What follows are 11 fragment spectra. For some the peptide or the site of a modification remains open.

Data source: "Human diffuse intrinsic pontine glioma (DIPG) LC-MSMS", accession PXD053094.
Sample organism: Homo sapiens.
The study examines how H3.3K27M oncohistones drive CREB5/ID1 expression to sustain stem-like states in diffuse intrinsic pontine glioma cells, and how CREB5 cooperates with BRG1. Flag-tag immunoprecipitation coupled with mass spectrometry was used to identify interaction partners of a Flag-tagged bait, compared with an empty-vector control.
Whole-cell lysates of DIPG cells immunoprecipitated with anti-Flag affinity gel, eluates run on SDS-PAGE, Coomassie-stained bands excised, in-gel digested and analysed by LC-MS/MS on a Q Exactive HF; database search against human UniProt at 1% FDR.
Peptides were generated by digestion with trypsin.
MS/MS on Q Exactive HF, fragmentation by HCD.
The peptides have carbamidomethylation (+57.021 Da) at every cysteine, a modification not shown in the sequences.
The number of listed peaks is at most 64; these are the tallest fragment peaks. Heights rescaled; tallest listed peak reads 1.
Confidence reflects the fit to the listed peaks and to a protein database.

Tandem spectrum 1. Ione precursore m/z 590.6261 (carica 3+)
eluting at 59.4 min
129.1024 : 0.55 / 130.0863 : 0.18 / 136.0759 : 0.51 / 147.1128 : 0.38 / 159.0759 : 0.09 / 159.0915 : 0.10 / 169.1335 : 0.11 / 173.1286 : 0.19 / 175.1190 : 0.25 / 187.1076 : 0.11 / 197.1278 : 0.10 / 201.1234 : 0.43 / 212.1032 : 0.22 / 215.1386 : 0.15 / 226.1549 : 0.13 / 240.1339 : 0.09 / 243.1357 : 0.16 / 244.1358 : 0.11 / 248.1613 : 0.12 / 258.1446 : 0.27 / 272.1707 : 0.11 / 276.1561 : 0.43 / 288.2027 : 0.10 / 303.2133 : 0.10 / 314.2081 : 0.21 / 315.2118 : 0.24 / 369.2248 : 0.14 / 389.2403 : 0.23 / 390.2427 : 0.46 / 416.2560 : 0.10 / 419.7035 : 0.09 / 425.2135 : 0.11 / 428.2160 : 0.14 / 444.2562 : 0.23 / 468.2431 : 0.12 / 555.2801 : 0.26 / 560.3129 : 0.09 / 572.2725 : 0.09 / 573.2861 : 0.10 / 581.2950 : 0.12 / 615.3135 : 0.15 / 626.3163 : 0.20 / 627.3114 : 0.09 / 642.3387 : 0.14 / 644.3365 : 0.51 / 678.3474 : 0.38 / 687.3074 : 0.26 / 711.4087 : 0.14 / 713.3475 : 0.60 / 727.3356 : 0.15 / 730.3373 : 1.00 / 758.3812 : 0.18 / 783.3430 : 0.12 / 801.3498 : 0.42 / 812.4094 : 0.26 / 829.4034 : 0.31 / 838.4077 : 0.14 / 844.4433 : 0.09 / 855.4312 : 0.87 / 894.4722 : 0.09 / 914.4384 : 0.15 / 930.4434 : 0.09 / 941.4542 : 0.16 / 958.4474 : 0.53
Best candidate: REDTLDVEVSASGYTK
Confidence: near certain, 99%
Competing matches: none in contention
Molecular formula: C74H120N20O30
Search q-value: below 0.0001
Observed mass: 1768.856 Da
Residues whose order the peaks leave open: R1-L5, G13-Y14
Assigned peaks: 147.1128: y1 | 248.1613: y2 | 468.2431: y4 | 555.2801: y5 | 626.3163: y6 | 713.3475: y7 | 812.4094: y8 | 941.4542: y9 | 615.3135: b5 | 730.3373: b6 | 829.4034: b7 | 958.4474: b8 | 129.1024: y1-H2O | 130.0863: y1-NH3 | 240.1339: internal VSA-H2O | 258.1446: internal VSA | 136.0759: immonium Y

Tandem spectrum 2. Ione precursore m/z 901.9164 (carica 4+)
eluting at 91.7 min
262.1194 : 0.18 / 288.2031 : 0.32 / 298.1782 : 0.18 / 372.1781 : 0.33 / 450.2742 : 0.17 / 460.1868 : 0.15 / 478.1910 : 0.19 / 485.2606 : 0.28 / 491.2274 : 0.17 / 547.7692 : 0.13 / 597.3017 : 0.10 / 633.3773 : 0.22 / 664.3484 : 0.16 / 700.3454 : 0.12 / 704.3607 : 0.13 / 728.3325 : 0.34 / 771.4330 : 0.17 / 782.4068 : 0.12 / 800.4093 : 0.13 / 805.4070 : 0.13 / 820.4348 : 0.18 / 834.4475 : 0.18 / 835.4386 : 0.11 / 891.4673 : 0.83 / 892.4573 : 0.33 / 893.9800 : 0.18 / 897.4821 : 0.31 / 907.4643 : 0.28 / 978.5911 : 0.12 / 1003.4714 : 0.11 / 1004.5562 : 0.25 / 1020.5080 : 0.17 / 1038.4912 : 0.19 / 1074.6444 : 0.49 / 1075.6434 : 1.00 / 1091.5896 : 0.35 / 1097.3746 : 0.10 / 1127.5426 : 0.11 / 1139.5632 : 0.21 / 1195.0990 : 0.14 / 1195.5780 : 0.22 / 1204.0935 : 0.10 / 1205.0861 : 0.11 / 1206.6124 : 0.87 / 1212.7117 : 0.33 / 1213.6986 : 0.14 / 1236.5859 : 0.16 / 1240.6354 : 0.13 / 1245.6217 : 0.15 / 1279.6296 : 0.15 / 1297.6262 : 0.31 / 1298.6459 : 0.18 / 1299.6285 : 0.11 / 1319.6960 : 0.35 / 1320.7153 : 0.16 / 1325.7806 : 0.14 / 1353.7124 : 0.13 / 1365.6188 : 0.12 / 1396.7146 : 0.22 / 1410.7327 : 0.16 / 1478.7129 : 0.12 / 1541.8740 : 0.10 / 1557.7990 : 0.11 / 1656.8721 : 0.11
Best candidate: EGSAFEDDDMLVSTTTSNLLLESEQSTSNLNEK
Confidence: toss-up, 60%
Competing matches: none in contention
Observed mass: 3603.636 Da
Assigned peaks: 704.3607: y6 | 805.4070: y7 | 1020.5080: y9 | 1236.5859: y11 | 1365.6188: y12 | 1478.7129: y13 | 1097.3746: b10 | 1003.4714: y9-NH3 | 1139.5632: y21-H2O++ | 1245.6217: y23-H2O++

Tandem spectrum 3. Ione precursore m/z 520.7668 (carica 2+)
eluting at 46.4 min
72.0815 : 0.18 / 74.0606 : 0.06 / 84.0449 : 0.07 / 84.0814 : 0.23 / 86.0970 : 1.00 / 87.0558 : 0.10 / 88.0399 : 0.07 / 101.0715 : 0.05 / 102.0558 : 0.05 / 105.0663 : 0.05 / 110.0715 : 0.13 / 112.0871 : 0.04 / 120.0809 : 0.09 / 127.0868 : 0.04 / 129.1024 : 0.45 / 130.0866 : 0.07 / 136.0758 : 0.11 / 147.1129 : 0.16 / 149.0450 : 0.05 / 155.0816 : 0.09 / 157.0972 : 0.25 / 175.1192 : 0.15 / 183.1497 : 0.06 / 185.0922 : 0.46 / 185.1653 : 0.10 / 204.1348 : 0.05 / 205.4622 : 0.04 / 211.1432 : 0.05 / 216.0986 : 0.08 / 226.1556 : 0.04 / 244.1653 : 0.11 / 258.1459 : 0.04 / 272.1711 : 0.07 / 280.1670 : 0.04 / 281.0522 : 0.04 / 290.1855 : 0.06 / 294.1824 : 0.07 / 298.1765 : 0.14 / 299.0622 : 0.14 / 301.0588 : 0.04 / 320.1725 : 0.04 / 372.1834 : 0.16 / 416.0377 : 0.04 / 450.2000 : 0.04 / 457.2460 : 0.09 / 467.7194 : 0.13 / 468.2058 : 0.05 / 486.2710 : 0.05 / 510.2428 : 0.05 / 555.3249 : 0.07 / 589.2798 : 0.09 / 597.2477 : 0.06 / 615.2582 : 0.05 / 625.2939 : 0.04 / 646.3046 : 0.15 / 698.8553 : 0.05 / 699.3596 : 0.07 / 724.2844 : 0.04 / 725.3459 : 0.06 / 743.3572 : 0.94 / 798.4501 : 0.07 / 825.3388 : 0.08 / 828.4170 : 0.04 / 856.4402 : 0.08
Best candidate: SPLPGPSEEK
Confidence: near certain, 99%
Competing matches: none in contention
Molecular formula: C45H73N11O17
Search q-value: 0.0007
Observed mass: 1039.519 Da
Residues whose order the peaks leave open: S1-P2, P6-E9
Assigned peaks: 147.1129: y1 | 589.2798: y5 | 646.3046: y6 | 743.3572: y7 | 372.1834: y7++ | 856.4402: y8 | 185.0922: b2 | 298.1765: b3 | 129.1024: y1-H2O | 130.0866: y1-NH3 | 258.1459: y2-H2O | 725.3459: y7-H2O | 280.1670: b3-H2O | 157.0972: a2 | 127.0868: internal PG-CO | 155.0816: internal PG | 183.1497: internal PL-CO | 211.1432: internal PL | 468.2058: internal PGPSE | 597.2477: internal PGPSEE | 84.0449: immonium E-H2O | 84.0814: immonium K-NH3 | 86.0970: immonium L/I | 102.0558: immonium E

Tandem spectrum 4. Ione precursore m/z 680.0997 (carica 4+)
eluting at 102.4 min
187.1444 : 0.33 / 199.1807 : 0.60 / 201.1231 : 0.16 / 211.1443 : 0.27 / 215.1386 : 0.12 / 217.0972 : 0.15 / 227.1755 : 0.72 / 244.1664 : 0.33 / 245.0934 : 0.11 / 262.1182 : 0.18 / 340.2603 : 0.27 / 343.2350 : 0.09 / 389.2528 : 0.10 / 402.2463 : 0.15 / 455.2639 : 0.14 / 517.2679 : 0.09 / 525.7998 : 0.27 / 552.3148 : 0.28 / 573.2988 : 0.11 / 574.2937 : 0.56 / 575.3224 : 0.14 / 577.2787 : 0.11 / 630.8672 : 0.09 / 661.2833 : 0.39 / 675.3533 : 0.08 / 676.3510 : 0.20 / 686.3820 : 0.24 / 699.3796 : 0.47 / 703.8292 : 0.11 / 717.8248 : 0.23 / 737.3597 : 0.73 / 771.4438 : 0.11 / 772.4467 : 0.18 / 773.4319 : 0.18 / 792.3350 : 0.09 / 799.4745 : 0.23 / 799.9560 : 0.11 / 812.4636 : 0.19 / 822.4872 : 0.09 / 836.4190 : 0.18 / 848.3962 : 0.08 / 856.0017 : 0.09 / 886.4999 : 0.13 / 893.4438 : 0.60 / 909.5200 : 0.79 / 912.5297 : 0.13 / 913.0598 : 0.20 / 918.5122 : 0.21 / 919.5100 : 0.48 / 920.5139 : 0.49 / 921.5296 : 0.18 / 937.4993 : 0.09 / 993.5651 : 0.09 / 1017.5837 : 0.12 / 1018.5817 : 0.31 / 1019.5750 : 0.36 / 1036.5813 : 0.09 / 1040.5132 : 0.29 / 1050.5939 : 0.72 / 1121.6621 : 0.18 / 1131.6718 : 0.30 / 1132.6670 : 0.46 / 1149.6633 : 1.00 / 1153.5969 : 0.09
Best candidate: FNPDNLMHVFHDDLLPLFYTLR
Confidence: very likely, 90%
Competing matches: none in contention
Molecular formula: C128H185N31O33S
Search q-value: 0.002
Observed mass: 2716.370 Da
Residues whose order the peaks leave open: F1-N2, P3-L14, T20-R22
Assigned peaks: 389.2528: y3 | 552.3148: y4 | 699.3796: y5 | 812.4636: y6 | 909.5200: y7 | 455.2639: y7++ | 262.1182: b2 | 848.3962: b14++ | 245.0934: b2-NH3

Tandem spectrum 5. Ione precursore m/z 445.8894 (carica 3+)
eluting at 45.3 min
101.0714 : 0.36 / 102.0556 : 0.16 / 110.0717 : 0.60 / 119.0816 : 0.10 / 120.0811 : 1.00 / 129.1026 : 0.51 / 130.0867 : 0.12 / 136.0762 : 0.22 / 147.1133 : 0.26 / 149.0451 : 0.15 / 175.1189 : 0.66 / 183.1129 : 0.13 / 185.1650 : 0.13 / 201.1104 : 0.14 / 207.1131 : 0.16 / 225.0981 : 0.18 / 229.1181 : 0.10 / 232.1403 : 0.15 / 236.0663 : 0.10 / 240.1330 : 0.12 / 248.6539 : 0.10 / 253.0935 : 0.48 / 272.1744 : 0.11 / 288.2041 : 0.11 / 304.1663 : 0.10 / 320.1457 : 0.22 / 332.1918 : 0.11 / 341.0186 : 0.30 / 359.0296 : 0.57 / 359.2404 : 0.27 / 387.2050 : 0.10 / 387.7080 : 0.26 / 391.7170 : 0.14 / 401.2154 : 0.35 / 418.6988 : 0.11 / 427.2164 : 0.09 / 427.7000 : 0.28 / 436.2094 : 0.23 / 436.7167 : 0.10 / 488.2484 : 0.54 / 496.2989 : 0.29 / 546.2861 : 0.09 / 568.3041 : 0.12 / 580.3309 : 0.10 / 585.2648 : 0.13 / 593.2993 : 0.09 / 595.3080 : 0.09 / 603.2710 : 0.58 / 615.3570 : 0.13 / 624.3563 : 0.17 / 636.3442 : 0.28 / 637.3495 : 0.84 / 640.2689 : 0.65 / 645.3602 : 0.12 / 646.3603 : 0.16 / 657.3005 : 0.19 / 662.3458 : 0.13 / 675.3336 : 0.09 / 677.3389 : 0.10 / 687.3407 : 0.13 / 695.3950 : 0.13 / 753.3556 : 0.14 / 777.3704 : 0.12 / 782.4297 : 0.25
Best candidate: EKLQSFDSPER
Confidence: near certain, 99%
Competing matches: none in contention
Molecular formula: C57H90N16O21
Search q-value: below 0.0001
Observed mass: 1334.646 Da
Residues whose order the peaks leave open: E1-F6
Assigned peaks: 175.1189: y1 | 304.1663: y2 | 401.2154: y3 | 201.1104: y3++ | 488.2484: y4 | 603.2710: y5 | 585.2648: y5-H2O | 240.1330: b2-H2O | 568.3041: b5-H2O | 102.0556: a1 | 101.0714: immonium Q | 120.0811: immonium F

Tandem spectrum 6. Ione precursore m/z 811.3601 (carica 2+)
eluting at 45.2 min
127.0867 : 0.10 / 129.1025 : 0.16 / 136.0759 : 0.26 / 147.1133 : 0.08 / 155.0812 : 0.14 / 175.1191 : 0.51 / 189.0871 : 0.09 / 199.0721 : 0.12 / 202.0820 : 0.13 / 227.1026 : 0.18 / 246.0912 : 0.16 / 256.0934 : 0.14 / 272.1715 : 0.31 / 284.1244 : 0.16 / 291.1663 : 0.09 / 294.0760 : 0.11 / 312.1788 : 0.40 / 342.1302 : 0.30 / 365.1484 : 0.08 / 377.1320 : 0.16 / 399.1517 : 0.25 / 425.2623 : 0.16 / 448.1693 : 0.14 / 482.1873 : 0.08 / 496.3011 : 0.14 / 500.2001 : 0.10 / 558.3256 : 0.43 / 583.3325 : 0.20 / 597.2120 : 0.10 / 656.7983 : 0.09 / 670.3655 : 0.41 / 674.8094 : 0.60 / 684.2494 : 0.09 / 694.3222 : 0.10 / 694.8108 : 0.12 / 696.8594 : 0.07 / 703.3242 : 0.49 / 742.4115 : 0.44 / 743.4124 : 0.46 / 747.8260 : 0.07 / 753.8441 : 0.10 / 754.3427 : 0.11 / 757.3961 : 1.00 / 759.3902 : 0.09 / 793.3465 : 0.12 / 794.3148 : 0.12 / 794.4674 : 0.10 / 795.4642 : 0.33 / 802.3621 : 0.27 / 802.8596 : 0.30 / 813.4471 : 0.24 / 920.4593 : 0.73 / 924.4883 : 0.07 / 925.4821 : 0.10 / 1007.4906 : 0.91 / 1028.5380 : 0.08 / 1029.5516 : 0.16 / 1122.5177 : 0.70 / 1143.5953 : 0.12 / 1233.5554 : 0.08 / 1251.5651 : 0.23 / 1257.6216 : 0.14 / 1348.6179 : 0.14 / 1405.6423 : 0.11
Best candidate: DTGPEDSYSSSAIHR
Confidence: near certain, 99%
Competing matches: none in contention
Molecular formula: C66H100N20O28
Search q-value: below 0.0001
Observed mass: 1620.706 Da
Residues whose order the peaks leave open: none
Assigned peaks: 175.1191: y1 | 312.1788: y2 | 425.2623: y3 | 496.3011: y4 | 583.3325: y5 | 670.3655: y6 | 757.3961: y7 | 920.4593: y8 | 1007.4906: y9 | 1122.5177: y10 | 1251.5651: y11 | 1348.6179: y12 | 674.8094: y12++ | 1405.6423: y13 | 703.3242: y13++ | 753.8441: y14++ | 500.2001: b5 | 1233.5554: y11-H2O | 694.3222: y13-H2O++ | 694.8108: y13-NH3++ | 199.0721: b2-H2O | 256.0934: b3-H2O | 482.1873: b5-H2O | 597.2120: b6-H2O | 684.2494: b7-H2O | 189.0871: a2 | 802.3621: prec-H2O++ | 127.0867: internal GP-CO | 155.0812: internal GP | 227.1026: internal PE | 284.1244: internal GPE | 342.1302: internal PED | 399.1517: internal GPED | 136.0759: immonium Y | 754.3427: y14++ isotope | 802.8596: prec-H2O++ isotope

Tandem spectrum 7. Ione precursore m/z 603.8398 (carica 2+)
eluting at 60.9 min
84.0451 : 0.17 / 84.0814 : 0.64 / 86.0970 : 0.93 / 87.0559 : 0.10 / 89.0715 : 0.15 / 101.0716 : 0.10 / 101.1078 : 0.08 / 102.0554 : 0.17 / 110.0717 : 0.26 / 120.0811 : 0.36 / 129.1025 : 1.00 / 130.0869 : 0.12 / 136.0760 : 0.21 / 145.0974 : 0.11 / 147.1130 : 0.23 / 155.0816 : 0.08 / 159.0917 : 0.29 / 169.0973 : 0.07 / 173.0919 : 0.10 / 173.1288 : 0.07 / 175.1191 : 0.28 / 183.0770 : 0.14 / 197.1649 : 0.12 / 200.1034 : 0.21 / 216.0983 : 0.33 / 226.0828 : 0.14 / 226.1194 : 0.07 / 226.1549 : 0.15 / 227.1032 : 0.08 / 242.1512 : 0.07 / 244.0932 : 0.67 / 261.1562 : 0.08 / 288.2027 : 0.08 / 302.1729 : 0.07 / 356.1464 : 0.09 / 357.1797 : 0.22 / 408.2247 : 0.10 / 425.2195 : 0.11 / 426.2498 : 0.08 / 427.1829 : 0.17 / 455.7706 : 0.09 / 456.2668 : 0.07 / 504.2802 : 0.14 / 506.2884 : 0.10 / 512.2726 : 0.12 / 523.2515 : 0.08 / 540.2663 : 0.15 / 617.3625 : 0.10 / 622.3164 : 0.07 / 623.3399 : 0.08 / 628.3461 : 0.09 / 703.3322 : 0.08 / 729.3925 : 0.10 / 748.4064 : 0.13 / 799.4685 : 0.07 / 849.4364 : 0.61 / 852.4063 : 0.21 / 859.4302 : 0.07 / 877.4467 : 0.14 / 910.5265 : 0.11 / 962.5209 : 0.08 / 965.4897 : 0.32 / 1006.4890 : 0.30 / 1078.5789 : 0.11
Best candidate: KLLTEVDFNK
Confidence: near certain, 99%
Competing matches: none in contention
Molecular formula: C55H91N13O17
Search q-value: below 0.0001
Observed mass: 1205.665 Da
Residues whose order the peaks leave open: T4-E5
Assigned peaks: 147.1130: y1 | 261.1562: y2 | 408.2247: y3 | 523.2515: y4 | 622.3164: y5 | 852.4063: y7 | 965.4897: y8 | 1078.5789: y9 | 129.1025: y1-H2O | 130.0869: y1-NH3 | 101.1078: a1 | 84.0451: immonium E-H2O | 84.0814: immonium K-NH3 | 86.0970: immonium L/I | 87.0559: immonium N | 102.0554: immonium E | 120.0811: immonium F

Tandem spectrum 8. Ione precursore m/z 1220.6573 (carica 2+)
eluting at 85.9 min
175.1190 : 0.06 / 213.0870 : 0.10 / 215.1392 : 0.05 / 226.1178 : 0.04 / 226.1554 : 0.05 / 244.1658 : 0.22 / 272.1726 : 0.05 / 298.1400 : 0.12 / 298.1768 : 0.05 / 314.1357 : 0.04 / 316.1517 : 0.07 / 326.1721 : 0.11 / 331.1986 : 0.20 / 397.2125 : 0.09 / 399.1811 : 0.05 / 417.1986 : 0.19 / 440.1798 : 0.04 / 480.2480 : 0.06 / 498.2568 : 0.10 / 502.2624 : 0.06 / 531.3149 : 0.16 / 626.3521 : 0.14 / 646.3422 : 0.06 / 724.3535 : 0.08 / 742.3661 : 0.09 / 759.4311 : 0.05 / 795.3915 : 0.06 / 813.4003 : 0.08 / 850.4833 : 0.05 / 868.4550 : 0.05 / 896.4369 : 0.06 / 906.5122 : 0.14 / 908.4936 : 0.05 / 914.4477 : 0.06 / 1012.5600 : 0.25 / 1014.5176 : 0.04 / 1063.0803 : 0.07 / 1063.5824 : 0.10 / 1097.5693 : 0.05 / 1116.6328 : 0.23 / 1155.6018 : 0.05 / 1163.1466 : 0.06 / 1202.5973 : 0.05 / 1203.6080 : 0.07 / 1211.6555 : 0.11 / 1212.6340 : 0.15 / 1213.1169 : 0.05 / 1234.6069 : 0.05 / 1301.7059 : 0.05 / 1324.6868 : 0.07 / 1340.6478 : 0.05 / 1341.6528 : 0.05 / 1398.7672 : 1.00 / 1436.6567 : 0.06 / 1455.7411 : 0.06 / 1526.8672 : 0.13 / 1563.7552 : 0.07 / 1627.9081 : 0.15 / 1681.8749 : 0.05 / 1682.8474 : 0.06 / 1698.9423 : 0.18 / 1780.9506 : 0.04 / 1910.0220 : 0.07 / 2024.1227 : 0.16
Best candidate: DSITPDIATKPGQPLFLDSISPK
Confidence: near certain, 99%
Competing matches: none in contention
Molecular formula: C110H178N26O36
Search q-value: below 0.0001
Observed mass: 2439.300 Da
Residues whose order the peaks leave open: S2-I3, P5-D6, G12-Q13, P14-F16, S19-I20, P22-K23
Assigned peaks: 244.1658: y2 | 331.1986: y3 | 531.3149: y5 | 646.3422: y6 | 759.4311: y7 | 1116.6328: y10 | 1301.7059: y12 | 1398.7672: y13 | 1526.8672: y14 | 1627.9081: y15 | 1698.9423: y16 | 906.5122: y17++ | 2024.1227: y19 | 1012.5600: y19++ | 1063.0803: y20++ | 1163.1466: y22++ | 316.1517: b3 | 417.1986: b4 | 742.3661: b7 | 813.4003: b8 | 914.4477: b9 | 1324.6868: b13 | 1681.8749: b16 | 1910.0220: b18 | 226.1554: y2-H2O | 298.1400: b3-H2O | 724.3535: b7-H2O | 795.3915: b8-H2O | 896.4369: b9-H2O | 1211.6555: prec-H2O++ | 213.0870: internal PD | 215.1392: internal IT | 226.1178: internal QP | 298.1768: internal ISP | 314.1357: internal TPD | 326.1721: internal PDI | 397.2125: internal PDIA | 498.2568: internal PDIAT | 626.3521: internal PDIATK | 1063.5824: y20++ isotope

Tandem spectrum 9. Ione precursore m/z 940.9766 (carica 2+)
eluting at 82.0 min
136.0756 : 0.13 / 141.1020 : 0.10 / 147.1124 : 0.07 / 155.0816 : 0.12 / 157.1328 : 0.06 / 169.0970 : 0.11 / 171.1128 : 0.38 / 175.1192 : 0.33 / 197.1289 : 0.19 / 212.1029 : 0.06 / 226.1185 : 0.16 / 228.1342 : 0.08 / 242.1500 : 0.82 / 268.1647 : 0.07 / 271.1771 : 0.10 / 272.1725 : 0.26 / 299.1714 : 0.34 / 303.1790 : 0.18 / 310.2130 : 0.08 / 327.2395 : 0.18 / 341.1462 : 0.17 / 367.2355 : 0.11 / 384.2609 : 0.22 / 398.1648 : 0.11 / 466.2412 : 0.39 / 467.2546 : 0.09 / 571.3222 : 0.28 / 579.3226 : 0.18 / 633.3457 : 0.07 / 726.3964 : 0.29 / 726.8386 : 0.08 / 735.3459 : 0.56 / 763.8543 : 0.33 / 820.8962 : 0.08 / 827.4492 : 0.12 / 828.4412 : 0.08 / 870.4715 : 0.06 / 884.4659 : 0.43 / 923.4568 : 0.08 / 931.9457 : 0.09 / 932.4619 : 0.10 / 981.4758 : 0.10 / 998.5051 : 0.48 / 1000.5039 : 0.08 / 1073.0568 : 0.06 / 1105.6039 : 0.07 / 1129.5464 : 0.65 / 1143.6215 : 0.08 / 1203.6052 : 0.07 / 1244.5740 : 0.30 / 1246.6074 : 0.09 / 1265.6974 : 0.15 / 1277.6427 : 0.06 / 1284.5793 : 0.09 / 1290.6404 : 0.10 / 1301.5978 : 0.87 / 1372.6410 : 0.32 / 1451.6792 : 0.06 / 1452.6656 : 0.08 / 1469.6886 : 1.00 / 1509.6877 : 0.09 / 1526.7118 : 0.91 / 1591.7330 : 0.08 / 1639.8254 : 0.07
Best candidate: LGALGPAGDMNGTFLYQR
Confidence: near certain, 99%
Competing matches: none in contention
Molecular formula: C83H129N23O25S
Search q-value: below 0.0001
Observed mass: 1879.939 Da
Residues whose order the peaks leave open: L1-G2
Assigned peaks: 175.1192: y1 | 303.1790: y2 | 466.2412: y3 | 579.3226: y4 | 726.3964: y5 | 827.4492: y6 | 884.4659: y7 | 998.5051: y8 | 1129.5464: y9 | 1244.5740: y10 | 1301.5978: y11 | 1372.6410: y12 | 1469.6886: y13 | 735.3459: y13++ | 1526.7118: y14 | 763.8543: y14++ | 171.1128: b2 | 242.1500: b3 | 981.4758: y8-NH3 | 1451.6792: y13-H2O | 1452.6656: y13-NH3 | 726.8386: y13-NH3++ | 1509.6877: y14-NH3 | 932.4619: prec-NH3++ | 141.1020: internal PA-CO | 155.0816: internal GP | 169.0970: internal PA | 226.1185: internal GPA | 268.1647: internal LGP | 299.1714: internal GALG | 341.1462: internal PAGD | 136.0756: immonium Y

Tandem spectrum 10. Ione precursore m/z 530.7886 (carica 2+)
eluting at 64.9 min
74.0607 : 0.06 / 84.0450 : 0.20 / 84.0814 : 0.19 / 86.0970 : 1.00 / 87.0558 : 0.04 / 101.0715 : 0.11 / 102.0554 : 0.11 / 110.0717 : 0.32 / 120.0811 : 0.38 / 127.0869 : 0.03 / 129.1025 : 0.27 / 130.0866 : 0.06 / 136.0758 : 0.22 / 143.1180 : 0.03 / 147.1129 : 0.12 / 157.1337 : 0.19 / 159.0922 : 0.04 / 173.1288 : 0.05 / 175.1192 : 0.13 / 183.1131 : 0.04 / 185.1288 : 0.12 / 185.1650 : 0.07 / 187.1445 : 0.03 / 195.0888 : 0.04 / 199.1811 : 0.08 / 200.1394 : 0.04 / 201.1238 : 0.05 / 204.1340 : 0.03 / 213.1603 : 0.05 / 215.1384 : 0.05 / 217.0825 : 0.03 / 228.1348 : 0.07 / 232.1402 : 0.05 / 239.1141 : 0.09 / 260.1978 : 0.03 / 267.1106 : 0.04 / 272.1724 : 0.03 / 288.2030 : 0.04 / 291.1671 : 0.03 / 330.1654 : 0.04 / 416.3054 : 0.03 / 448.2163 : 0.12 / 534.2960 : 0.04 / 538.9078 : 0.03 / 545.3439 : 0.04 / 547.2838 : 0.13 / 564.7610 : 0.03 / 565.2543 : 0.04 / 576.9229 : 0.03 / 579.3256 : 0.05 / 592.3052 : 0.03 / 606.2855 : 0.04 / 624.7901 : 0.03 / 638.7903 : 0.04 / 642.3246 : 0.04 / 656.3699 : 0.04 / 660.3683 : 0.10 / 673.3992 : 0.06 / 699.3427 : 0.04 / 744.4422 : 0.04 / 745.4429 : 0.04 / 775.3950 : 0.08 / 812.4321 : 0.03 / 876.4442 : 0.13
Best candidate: ALTDLVSEGR
Confidence: near certain, 99%
Competing matches: none in contention
Molecular formula: C44H77N13O17
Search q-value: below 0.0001
Observed mass: 1059.563 Da
Residues whose order the peaks leave open: A1-L2, S7-E8
Assigned peaks: 175.1192: y1 | 232.1402: y2 | 448.2163: y4 | 547.2838: y5 | 660.3683: y6 | 775.3950: y7 | 876.4442: y8 | 185.1288: b2 | 157.1337: a2 | 330.1654: internal LTD | 74.0607: immonium T | 84.0450: immonium E-H2O | 86.0970: immonium L/I | 102.0554: immonium E

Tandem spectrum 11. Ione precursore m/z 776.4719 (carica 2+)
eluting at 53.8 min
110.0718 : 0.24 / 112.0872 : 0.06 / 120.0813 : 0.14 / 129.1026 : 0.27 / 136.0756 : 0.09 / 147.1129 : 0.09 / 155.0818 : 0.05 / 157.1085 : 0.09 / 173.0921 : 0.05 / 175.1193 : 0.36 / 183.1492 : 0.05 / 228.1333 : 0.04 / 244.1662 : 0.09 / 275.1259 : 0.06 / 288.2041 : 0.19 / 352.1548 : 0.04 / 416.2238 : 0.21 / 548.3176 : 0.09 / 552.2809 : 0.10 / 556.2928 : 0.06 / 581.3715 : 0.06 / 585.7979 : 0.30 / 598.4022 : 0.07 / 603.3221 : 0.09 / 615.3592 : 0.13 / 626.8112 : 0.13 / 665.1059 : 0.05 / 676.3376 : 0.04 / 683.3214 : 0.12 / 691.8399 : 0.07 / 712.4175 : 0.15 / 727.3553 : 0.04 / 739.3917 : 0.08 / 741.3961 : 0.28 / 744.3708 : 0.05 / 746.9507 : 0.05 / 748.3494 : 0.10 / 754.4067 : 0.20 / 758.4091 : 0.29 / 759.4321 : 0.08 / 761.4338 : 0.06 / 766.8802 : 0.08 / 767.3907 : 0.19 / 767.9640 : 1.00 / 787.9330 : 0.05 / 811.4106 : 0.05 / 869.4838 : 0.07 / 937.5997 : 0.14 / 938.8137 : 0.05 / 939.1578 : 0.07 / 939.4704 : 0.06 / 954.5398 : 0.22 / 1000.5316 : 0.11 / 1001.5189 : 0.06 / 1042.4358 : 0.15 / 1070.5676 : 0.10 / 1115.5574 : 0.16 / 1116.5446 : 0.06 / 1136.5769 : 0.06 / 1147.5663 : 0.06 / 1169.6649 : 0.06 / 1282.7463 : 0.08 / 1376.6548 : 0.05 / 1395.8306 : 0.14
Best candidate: RILSKPIEVQVGGR
Confidence: very likely, 90%
Competing matches: none in contention
Molecular formula: C68H122N22O19
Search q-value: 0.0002
Observed mass: 1550.929 Da
Residues whose order the peaks leave open: S4-K5, P6-E8, V9-G13
Assigned peaks: 175.1193: y1 | 615.3592: y6 | 954.5398: y9 | 1169.6649: y11 | 1282.7463: y12 | 1395.8306: y13 | 598.4022: b5 | 157.1085: y1-H2O | 581.3715: b5-NH3 | 767.9640: prec-NH3++ | 112.0872: immonium R-NH3